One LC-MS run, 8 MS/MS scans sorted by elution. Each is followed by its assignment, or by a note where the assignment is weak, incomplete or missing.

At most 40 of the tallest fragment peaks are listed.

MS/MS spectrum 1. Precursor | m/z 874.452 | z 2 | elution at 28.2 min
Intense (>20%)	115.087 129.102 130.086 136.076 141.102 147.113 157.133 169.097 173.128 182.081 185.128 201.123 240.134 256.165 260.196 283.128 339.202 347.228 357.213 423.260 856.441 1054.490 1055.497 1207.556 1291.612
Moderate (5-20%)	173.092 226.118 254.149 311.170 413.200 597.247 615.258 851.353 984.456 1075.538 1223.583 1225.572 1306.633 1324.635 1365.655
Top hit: LAATVTDHDEATVYLK via the M+1 peak
Match probability: 0.99
Protein match: RRM domain-containing protein (PCOR1329_LOCUS37341, A0ABN9TAY4); Position in protein: 961-976; Precursor neutral mass: 1746.889 Da (M+1 peak)
Matched peaks:
147.113 → y1
260.196 → y2
423.260 → y3
1075.538 → y9
1291.612 → y11
185.128 → b2
256.165 → b3
357.213 → b4
1225.572 → b12
1324.635 → b13
129.102 → y1-H2O
130.086 → y1-NH3
339.202 → b4-H2O
1207.556 → b12-H2O
1306.633 → b13-H2O
157.133 → a2
173.092 → int(AT)
173.128 → int(TV-CO)
201.123 → int(TV)
136.076 → Imm-Y

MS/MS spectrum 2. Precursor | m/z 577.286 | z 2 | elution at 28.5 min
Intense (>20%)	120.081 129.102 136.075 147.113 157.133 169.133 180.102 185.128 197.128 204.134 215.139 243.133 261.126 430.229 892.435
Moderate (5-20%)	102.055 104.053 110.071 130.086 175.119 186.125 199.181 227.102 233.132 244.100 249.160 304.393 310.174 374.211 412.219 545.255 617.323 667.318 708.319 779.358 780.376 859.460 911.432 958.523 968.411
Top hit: IM(ox)LAYDPEGK via the M+1 peak
Match probability: 0.99
Precursor neutral mass: 1152.557 Da (M+1 peak)
Matched peaks:
147.113 → y1
204.134 → y2
430.229 → y4
545.255 → y5
708.319 → y6
779.358 → y7
892.435 → y8
261.126 → b2
374.211 → b3
129.102 → y1-H2O
130.086 → y1-NH3
186.125 → y2-H2O
412.219 → y4-H2O
197.128 → b2-CH4SO
233.132 → a2
102.055 → Imm-E
104.053 → Imm-M
136.075 → Imm-Y

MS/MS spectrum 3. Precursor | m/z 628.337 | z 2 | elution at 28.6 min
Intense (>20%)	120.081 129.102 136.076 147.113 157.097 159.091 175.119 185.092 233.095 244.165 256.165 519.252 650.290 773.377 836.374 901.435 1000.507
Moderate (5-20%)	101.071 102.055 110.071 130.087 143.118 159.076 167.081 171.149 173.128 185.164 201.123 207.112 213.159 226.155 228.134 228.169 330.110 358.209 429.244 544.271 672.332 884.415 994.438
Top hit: (carb)-LVVQTQDANPK
Match probability: 0.85
Also possible: another sequence or form, probability 0.15
Precursor neutral mass: 1254.659 Da
Matched peaks:
147.113 → y1
244.165 → y2
358.209 → y3
429.244 → y4
544.271 → y5
672.332 → y6
773.377 → y7
901.435 → y8
1000.507 → y9
157.097 → b1
256.165 → b2
130.087 → y1-NH3
226.155 → y2-H2O
884.415 → y8-NH3
129.102 → a1
228.169 → a2
228.134 → int(VQ)
101.071 → Imm-Q

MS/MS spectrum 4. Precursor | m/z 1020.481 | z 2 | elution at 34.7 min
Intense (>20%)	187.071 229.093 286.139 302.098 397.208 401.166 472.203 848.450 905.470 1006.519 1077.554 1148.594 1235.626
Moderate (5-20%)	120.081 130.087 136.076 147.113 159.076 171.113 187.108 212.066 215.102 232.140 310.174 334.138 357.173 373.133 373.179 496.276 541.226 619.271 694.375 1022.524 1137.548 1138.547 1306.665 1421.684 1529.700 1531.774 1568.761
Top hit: DADVAFDASAATGPGP(ox)AVTYK
Match probability: 0.50
Also possible: DADVAFDASAATGP(ox)GPAVTYK, probability 0.20; another sequence or form, probability 0.30
Precursor neutral mass: 2038.947 Da
Matched peaks for the leading candidate:
147.113 → y1
310.174 → y2
694.375 → y6
848.450 → y8
905.470 → y9
1006.519 → y10
1077.554 → y11
1148.594 → y12
1235.626 → y13
1306.665 → y14
1421.684 → y15
1568.761 → y16
187.071 → b2
302.098 → b3
401.166 → b4
472.203 → b5
619.271 → b6
130.087 → y1-NH3
159.076 → a2
171.113 → int(VA)
187.108 → int(DV-CO)
215.102 → int(DV)
286.139 → int(ADV)
334.138 → int(AFD)
357.173 → int(ADVA)
120.081 → Imm-F
136.076 → Imm-Y

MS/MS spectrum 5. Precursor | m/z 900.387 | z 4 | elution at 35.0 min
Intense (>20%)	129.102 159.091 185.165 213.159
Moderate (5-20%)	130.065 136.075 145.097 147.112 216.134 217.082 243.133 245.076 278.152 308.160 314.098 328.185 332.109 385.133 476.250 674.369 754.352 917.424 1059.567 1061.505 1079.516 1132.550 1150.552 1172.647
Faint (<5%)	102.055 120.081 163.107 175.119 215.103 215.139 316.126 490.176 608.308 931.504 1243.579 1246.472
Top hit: IVDESASKPDDWDDEEDGEWEAPMKDNP(ox)AYK via the M+1 peak
Match probability: 0.30
Also possible: IVDESASKPDDWDDEEDGEWEAPM(ox)KDNPAYK via the M+1 peak, probability 0.25; another sequence or form, probability 0.45
Precursor neutral mass: 3597.519 Da (M+1 peak)
Matched peaks for the leading candidate:
147.112 → y1
608.308 → y5
1079.516 → y9
1150.552 → y10
213.159 → b2
328.185 → b3
129.102 → y1-H2O
476.250 → y4-H2O
1061.505 → y9-H2O
1132.550 → y10-H2O
185.165 → a2
215.103 → int(VD)
216.134 → int(SK)
217.082 → int(ES)
245.076 → int(DE)
314.098 → int(DES-H2O)
316.126 → int(EW)
332.109 → int(DES)
102.055 → Imm-E
136.075 → Imm-Y
159.091 → Imm-W

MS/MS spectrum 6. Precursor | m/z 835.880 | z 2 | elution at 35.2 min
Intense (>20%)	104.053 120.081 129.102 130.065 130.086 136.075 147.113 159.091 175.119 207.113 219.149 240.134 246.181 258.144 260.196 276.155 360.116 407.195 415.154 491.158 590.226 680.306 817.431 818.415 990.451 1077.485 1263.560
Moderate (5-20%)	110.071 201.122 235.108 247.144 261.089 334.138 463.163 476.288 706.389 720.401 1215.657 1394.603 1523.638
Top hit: YPSREELDSWMEK via the M+1 peak
Match probability: 0.90
Protein match: peptidylprolyl isomerase (PCOR1329_LOCUS60038, A0ABN9VSE2); Position in protein: 184-196; Precursor neutral mass: 1669.745 Da (M+1 peak)
Matched peaks:
147.113 → y1
276.155 → y2
407.195 → y3
680.306 → y5
990.451 → b8
1077.485 → b9
1263.560 → b10
1394.603 → b11
1523.638 → b12
129.102 → y1-H2O
130.086 → y1-NH3
258.144 → y2-H2O
261.089 → int(ME)
104.053 → Imm-M
136.075 → Imm-Y
159.091 → Imm-W

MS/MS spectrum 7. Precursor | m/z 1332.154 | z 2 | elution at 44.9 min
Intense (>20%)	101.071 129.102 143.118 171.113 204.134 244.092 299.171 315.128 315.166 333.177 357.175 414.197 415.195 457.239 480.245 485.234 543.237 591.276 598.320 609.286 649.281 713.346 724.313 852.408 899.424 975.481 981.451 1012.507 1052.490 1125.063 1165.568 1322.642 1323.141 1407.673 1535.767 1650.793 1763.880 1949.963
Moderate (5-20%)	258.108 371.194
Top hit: AVQDALDWLDKNQLAEKDEFEGK via the M+1 peak
Match probability: 0.99
Precursor neutral mass: 2662.293 Da (M+1 peak)
Matched peaks:
204.134 → y2
333.177 → y3
480.245 → y4
609.286 → y5
724.313 → y6
852.408 → y7
981.451 → y8
1052.490 → y9
1165.568 → y10
1407.673 → y12
1535.767 → y13
1650.793 → y14
1763.880 → y15
1949.963 → y16
975.481 → y16²⁺
1125.063 → y19²⁺
171.113 → b2
299.171 → b3
414.197 → b4
485.234 → b5
598.320 → b6
713.346 → b7
899.424 → b8
1012.507 → b9
129.102 → y1-H2O
315.166 → y3-H2O
591.276 → y5-H2O
143.118 → a2
457.239 → a5
1322.642 → p-H2O²⁺
1323.141 → p-NH3²⁺
244.092 → int(QD)
315.128 → int(QDA)
415.195 → int(LDW)
101.071 → Imm-Q

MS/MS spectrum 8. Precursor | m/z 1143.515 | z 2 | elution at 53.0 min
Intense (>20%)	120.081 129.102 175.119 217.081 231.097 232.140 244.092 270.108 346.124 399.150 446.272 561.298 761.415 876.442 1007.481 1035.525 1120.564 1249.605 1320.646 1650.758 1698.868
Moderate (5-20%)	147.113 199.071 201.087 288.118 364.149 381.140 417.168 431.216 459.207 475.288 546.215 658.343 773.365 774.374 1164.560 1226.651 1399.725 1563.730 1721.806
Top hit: EASEFSANEAELMDSIDTLGR via the M+1 peak
Match probability: 0.99
Protein match: EF-hand domain-containing protein (PCOR1329_LOCUS14376, A0ABN9QUT7); Position in protein: 162-182; Precursor neutral mass: 2285.015 Da (M+1 peak)
Matched peaks:
175.119 → y1
232.140 → y2
446.272 → y4
561.298 → y5
761.415 → y7
876.442 → y8
1007.481 → y9
1120.564 → y10
1249.605 → y11
1320.646 → y12
1563.730 → y14
1721.806 → y16
201.087 → b2
288.118 → b3
773.365 → y14-H2O²⁺
270.108 → b3-H2O
399.150 → b4-H2O
546.215 → b5-H2O
199.071 → int(SE-H2O)
217.081 → int(SE)
244.092 → int(NE)
364.149 → int(SEF)
120.081 → Imm-F

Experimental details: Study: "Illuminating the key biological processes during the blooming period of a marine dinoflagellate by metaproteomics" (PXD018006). Organism: Prorocentrum donghaiense. Metaproteomic comparison of field-collected cells of the bloom-forming marine dinoflagellate Prorocentrum donghaiense at non-bloom, mid-bloom and late-bloom stages, asking how high biomass growth is sustained under low CO2 and inorganic nutrients. The deposited runs appear to be high-pH fractions of peptide samples. Trypsin digestion, Strata-X C18 desalting, high-pH reversed-phase fractionation into 10 fractions, each analysed twice by nano-LC-MS/MS on a Q Exactive HF, data-dependent top-30 acquisition, label-free. Experimental condition: material: cells (field phytoplankton); setting: coastal sea, dinoflagellate bloom area; extract: tryptic peptides, high-pH reversed-phase fraction. Protein cleavage by trypsin. Fragmentation: HCD; instrument: Q Exactive HF.